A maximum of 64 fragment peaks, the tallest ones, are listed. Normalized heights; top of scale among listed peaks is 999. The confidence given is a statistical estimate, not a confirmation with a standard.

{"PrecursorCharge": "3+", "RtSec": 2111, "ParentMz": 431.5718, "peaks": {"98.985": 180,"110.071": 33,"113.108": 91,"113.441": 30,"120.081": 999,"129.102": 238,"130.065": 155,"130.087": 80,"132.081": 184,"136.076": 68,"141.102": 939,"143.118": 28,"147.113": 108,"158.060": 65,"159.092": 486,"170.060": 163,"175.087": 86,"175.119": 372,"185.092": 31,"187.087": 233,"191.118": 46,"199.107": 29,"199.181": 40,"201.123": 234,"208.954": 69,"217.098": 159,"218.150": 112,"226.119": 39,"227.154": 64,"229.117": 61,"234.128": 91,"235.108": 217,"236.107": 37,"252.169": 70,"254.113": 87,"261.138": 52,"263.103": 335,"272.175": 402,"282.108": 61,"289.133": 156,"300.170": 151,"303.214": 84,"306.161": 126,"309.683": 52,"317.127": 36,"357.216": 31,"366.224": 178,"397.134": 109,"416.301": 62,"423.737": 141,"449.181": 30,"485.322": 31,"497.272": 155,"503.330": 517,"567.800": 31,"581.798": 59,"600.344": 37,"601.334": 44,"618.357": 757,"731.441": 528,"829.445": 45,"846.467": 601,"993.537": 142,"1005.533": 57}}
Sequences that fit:
1. LWFDIDSLKR: very high, 99%
Chemical formula: C61H93N15O16 | Monoisotopic mass: 1291.6925 Da | Mass error: +0.8 ppm | Share of listed intensity explained: 62% | Bonds covered: 8 of 9 | Protein: GDP-fucose protein O-fucosyltransferase 2 (M513_01397, A0A085MKI1) | Residues: 111-120 | Taxon: Trichuris suis | Stretches of unproven order: L1-W2
Peak assignments: 175.119 y1, 303.214 y2, 416.301 y3, 503.330 y4, 252.169 y4 2+, 618.357 y5, 309.683 y5 2+, 731.441 y6, 366.224 y6 2+, 846.467 y7, 423.737 y7 2+, 993.537 y8, 497.272 y8 2+, 300.170 b2, 485.322 y4-H2O, 600.344 y5-H2O, 601.334 y5-NH3, 357.216 y6-H2O 2+, 829.445 y7-NH3, 581.798 y9-NH3 2+, 272.175 a2, 201.123 int(SL), 229.117 int(DI), 235.108 int(FD-CO), 263.103 int(FD), 449.181 int(WFD), 120.081 Imm-F, 159.092 Imm-W

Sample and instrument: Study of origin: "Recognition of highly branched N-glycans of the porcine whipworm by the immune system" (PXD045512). Sample organism: Trichuris suis. Peptides were produced with trypsin as the protease. Acquisition instrument: Q Exactive.